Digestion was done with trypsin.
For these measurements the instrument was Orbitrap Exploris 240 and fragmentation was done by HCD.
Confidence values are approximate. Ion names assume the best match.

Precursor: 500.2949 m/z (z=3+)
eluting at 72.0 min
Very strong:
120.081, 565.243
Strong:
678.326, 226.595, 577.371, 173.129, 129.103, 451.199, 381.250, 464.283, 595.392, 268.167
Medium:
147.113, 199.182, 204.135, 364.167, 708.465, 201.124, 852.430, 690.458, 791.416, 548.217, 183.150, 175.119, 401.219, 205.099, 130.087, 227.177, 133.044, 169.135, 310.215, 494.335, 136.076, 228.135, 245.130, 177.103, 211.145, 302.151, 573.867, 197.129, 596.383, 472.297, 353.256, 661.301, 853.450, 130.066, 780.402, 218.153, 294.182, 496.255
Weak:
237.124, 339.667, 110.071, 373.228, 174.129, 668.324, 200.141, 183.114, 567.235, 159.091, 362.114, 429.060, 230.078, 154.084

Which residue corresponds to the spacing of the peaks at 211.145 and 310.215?
Gap: 99.070 | Match: valine (V) | Residue mass: 99.068

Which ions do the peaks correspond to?
  147.113 y1 +K
  204.135 y2 +G
  364.167 y3 +C(cam)
  451.199 y4 +S
  565.243 y5 +N
  678.326 y6 +L
  339.667 y6^2
  791.416 y7 +L
  211.145 b2 +IP
  310.215 b3 +V
  381.250 b4 +A
  494.335 b5 +L
  708.465 b7 +TL
  129.103 y1-H2O
  130.087 y1-NH3
  548.217 y5-NH3
  661.301 y6-NH3
  577.371 b6-H2O
  690.458 b7-H2O
  183.150 a2
  353.256 a4
  169.135 internal-PV-CO
  197.129 internal-PV
  199.182 internal-LL-CO
  200.141 internal-LN-CO
  227.177 internal-LL
  228.135 internal-LN
  268.167 internal-PVA
  362.114 internal-NSC(cam)
  133.044 immonium C(cam)

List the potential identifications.
* IPVALTLLLNSC(cam)GK, 99%

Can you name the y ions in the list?
y1, y2, y3, y4, y5, y6 and y7.